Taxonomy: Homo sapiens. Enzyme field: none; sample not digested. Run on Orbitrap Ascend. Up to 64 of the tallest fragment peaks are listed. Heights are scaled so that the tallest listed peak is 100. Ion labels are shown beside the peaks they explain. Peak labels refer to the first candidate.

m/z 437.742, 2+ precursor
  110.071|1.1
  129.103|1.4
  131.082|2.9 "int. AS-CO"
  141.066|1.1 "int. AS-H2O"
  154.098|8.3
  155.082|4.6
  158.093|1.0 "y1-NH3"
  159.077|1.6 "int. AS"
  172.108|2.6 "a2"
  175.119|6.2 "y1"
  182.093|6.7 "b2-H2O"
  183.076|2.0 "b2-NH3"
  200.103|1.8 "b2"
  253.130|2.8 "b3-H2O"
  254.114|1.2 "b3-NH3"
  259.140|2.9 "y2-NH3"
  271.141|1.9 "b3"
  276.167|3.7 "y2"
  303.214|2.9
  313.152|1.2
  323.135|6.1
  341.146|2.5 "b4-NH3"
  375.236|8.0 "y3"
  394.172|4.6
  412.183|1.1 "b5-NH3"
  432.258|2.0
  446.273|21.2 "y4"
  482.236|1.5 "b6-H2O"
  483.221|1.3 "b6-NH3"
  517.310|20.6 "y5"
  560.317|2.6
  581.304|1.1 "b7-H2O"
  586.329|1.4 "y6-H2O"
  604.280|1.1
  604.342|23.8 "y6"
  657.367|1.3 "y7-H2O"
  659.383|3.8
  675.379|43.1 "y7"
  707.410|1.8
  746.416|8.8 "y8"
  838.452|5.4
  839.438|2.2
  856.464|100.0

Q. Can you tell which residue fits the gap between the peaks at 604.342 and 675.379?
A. A difference of 71.037 is observed; it matches alanine (A), residue mass 71.037.

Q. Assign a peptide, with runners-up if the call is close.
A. QAASAAVTR (99%)

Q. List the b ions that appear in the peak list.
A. b2 and b3.

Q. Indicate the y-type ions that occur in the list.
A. y1, y2, y3, y4, y5, y6, y7 and y8.

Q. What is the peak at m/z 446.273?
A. The peak at m/z 446.273 comes from y4, that is, the last 4 residues (AVTR), charge 1+.

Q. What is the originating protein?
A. Valine--tRNA ligase (VARS1, P26640), residues 687 to 695.